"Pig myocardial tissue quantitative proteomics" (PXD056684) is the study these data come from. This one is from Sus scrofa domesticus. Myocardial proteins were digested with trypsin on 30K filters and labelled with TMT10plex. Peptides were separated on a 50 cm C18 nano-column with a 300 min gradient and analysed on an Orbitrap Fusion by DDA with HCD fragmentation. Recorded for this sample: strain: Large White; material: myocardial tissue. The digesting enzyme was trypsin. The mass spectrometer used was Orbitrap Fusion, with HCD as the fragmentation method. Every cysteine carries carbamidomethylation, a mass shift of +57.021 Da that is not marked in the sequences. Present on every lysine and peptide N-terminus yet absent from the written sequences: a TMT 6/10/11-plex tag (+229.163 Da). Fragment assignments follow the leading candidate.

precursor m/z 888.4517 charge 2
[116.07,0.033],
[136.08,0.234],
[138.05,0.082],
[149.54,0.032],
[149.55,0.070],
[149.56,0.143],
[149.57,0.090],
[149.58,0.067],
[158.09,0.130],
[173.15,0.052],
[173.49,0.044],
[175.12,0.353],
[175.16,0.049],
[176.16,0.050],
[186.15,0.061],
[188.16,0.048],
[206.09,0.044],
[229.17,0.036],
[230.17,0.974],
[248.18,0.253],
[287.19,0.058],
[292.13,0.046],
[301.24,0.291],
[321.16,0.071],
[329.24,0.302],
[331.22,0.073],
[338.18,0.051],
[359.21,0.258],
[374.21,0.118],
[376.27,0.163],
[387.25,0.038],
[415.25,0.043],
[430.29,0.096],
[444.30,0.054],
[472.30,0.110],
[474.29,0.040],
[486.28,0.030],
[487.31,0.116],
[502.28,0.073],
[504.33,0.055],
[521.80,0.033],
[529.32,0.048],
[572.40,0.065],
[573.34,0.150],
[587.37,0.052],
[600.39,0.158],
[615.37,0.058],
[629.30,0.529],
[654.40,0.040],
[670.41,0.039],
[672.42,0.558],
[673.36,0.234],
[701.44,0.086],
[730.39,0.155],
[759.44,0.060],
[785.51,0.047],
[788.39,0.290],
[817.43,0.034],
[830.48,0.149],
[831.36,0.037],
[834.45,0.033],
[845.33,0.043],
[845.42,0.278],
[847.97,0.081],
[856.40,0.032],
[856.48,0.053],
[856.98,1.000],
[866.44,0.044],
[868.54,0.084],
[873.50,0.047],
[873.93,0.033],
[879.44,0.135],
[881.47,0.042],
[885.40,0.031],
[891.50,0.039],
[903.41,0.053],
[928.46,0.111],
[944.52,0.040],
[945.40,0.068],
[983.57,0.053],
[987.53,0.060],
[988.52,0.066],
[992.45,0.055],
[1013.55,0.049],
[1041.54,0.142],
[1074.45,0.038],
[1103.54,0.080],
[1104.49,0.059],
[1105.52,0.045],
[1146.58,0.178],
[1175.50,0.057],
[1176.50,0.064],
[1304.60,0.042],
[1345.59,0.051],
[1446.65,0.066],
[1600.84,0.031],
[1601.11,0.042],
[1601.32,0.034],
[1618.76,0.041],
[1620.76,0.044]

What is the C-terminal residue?
Residue: arginine (R).

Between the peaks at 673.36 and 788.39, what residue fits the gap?
It works out to 115.03, which fits aspartate (D) (residue mass 115.03).

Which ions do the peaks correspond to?
175.12 is y1 | 374.21 is y4 | 673.36 is y7 | 788.39 is y8 | 903.41 is y9 | 1104.49 is y11 | 1304.60 is y13 | 359.21 is b1 | 472.30 is b2 | 573.34 is b3 | 759.44 is b5 | 988.52 is b7 | 1103.54 is b8 | 158.09 is y1-NH3 | 885.40 is y9-H2O | 654.40 is b4-H2O | 331.22 is a1 | 444.30 is a2 | 879.44 is precursor-H2O++ | 230.17 is whole tag

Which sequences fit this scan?
ELTVSNN[Deamidated]DIGEAGAR
Confidence: very high, 98%
Likely co-fragmented peptide: VTGLTENSDYQYR (2+), giving 338.18 is y2 | 430.29 is b2 | 487.31 is b3 | 600.39 is b4 | 629.30 is y4 | 701.44 is b5 | 830.48 is b6 | 831.36 is y6 | 944.52 is b7 | 945.40 is y7 | 1074.45 is y8 | 1146.58 is b9 | 1175.50 is y9 | 1345.59 is y11 | 1446.65 is y12